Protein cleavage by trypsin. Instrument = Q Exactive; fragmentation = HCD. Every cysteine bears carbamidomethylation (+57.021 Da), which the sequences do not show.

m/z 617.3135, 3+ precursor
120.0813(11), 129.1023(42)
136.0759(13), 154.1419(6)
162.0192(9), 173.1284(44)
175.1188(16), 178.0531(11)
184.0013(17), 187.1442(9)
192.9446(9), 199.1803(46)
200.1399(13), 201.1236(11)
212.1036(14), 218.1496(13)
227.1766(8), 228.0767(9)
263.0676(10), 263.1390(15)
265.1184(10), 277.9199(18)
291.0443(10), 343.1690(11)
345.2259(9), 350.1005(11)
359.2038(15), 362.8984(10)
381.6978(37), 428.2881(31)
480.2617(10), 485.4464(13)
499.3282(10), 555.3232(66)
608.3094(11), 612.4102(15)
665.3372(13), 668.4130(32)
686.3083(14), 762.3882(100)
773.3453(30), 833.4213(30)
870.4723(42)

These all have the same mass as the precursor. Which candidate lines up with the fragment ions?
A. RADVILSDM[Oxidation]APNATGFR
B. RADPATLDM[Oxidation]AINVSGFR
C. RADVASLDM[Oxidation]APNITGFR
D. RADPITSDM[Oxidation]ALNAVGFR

Answer: A (RADVILSDM[Oxidation]APNATGFR).

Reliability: 99%
Peak labels: immonium F (120.0813), LS-CO internal (173.1284), y1 (175.1188), IL-CO internal (199.1803), LS internal (201.1236), PN internal (212.1036), IL internal (227.1766), DM[Oxidation] internal (263.0676), b3 (343.1690), SDM[Oxidation] internal (350.1005), y7^2 (381.6978), y4 (480.2617), b5 (555.3232), y6 (665.3372), b6 (668.4130), y7 (762.3882), y8 (833.4213), b8 (870.4723)